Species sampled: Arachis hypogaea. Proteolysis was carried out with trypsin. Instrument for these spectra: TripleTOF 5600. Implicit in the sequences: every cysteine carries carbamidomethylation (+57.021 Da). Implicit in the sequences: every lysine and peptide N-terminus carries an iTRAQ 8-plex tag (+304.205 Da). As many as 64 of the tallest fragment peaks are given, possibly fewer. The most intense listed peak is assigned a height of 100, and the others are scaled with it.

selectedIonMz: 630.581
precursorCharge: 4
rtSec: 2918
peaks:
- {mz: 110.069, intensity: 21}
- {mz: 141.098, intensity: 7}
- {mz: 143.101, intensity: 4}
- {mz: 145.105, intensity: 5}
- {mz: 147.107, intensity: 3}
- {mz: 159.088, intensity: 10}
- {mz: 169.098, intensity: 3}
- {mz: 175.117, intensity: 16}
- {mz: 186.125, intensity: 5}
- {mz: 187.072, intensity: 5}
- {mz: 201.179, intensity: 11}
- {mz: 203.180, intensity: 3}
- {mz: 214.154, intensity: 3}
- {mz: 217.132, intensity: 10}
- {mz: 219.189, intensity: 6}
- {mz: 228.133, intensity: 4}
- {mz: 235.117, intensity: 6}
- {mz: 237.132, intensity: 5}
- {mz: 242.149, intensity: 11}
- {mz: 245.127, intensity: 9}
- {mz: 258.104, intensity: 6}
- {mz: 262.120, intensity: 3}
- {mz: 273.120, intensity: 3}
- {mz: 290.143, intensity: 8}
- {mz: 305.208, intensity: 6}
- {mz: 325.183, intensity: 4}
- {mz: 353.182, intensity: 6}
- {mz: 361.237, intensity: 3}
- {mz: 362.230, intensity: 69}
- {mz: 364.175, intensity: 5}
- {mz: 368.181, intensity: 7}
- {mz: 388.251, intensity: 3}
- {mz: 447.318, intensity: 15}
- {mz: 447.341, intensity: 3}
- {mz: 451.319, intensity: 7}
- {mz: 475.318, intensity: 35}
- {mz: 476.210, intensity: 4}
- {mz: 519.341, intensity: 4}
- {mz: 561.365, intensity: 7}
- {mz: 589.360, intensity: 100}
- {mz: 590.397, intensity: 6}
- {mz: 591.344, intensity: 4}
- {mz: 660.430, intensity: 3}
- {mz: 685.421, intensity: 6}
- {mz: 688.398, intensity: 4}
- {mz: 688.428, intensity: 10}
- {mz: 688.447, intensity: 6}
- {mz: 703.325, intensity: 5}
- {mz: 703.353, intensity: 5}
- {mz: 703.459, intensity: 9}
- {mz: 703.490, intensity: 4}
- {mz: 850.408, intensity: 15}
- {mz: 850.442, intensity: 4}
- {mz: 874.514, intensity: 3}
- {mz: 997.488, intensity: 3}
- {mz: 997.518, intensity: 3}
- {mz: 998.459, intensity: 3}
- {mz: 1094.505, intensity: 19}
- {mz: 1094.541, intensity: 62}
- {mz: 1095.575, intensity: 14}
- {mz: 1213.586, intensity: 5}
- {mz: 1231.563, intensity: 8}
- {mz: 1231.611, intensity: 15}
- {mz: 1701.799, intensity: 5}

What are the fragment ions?
175.12: y1 +R
290.14: y2 +D
476.21: y4 +GE
703.33: y7 +GGL
850.41: y8 +F
997.49: y9 +F
1094.54: y10 +P
1231.56: y11 +H
362.23: b1 +G
475.32: b2 +I
589.36: b3 +N
688.43: b4 +V
273.12: y2-NH3
1213.59: y11-H2O
447.32: a2
561.37: a3
660.43: a4
187.07: int. EG
217.13: int. PF-CO
228.13: int. IN
235.12: int. HP
237.13: int. VH
242.15: int. GAI
245.13: int. PF
262.12: int. FGG
110.07: immonium H

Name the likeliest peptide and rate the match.
GINVEGAIMVHPFFGGLGEDR - almost certain, 99%

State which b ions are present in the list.
b1, b2, b3 and b4.

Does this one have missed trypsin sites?
Missed sites: 0.